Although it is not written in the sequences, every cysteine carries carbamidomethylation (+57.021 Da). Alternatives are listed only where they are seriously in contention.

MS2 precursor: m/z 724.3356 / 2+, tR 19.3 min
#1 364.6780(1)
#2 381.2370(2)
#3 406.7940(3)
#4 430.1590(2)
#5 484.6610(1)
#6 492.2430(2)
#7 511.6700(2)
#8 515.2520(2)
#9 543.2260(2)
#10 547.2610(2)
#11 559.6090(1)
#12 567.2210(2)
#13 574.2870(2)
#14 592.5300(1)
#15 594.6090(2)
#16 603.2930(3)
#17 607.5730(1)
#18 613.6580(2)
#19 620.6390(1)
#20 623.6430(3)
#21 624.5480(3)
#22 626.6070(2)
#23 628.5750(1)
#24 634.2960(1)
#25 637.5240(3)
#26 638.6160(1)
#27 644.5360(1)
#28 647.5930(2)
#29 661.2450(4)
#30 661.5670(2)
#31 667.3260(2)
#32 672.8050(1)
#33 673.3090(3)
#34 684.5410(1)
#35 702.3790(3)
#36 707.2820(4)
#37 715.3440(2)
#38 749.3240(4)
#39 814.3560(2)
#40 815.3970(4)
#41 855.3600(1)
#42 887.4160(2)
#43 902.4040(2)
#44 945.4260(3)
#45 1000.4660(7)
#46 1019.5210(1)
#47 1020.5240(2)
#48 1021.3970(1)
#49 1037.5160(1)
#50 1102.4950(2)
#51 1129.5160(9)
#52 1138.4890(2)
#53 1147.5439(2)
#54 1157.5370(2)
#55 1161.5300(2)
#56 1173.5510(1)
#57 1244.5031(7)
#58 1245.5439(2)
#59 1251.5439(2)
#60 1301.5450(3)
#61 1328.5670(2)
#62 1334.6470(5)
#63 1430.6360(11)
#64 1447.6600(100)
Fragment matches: 547.2610 (y5), 634.2960 (y6), 749.3240 (y7), 1147.5439 (y10), 574.2870 (y10^2), 667.3260 (y12^2), 430.1590 (b4), 814.3560 (b7), 1000.4660 (b9), 1129.5160 (b10), 1301.5450 (b12), 887.4160 (y8-H2O), 1245.5439 (y11-NH3), 715.3440 (precursor-H2O^2), 1447.6600 (precursor)
Best candidate: NADEIRDSVEDGK
Confidence in the match: 99%
Theoretical neutral mass: 1446.6587 Da
Mass error: -1.4 ppm
Intensity explained: 56%
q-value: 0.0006
Observed mass: 1446.657 Da
Order not fixed by the main ion series: A2-D3, I5-R6, D11-G12

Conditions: The proteins underwent trypsin digestion. MS used: timsTOF Pro.